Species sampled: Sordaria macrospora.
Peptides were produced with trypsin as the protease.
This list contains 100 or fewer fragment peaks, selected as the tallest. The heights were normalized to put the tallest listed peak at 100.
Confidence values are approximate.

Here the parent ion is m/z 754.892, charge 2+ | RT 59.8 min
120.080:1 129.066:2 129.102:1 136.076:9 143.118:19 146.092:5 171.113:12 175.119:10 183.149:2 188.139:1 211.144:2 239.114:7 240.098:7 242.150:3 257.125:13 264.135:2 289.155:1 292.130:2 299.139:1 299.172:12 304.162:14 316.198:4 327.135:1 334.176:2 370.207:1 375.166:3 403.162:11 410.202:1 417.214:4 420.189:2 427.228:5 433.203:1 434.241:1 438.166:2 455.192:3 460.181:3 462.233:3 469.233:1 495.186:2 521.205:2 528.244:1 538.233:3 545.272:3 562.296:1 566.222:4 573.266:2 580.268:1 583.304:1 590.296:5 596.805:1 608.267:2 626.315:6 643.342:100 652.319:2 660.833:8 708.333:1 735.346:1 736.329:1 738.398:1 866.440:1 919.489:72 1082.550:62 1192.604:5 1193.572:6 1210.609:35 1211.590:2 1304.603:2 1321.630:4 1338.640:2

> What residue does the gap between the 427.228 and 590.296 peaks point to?
Peak-to-peak difference 163.068; matches tyrosine (Y), residue mass 163.063.

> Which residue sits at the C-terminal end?
The residue is arginine (R).

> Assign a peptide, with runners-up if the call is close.
GLQQYYIPLEER (high)

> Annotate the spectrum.
  136.076 Y immonium
  143.118 a2+
  171.113 b2+
  175.119 y1+
  183.149 int. IP-CO
  211.144 int. IP
  242.150 int. LQ
  257.125 int. QQ
  264.135 int. QY-CO
  292.130 int. QY
  299.139 int. YY-CO
  299.172 b3+
  304.162 y2+
  327.135 int. YY
  370.207 y6-NH3++
  410.202 b4-NH3+
  420.189 int. QQY
  427.228 b4+
  433.203 y3+
  455.192 int. QYY
  469.233 int. PLEE
  562.296 a5+
  573.266 b5-NH3+
  590.296 b5+
  596.805 y9-H2O++
  626.315 y5-NH3+
  643.342 y5+
  660.833 y10-H2O++
  735.346 b6-H2O+
  736.329 b6-NH3+
  866.440 b7+
  919.489 y7+
  1082.550 y8+
  1192.604 y9-H2O+
  1210.609 y9+
  1321.630 y10-NH3+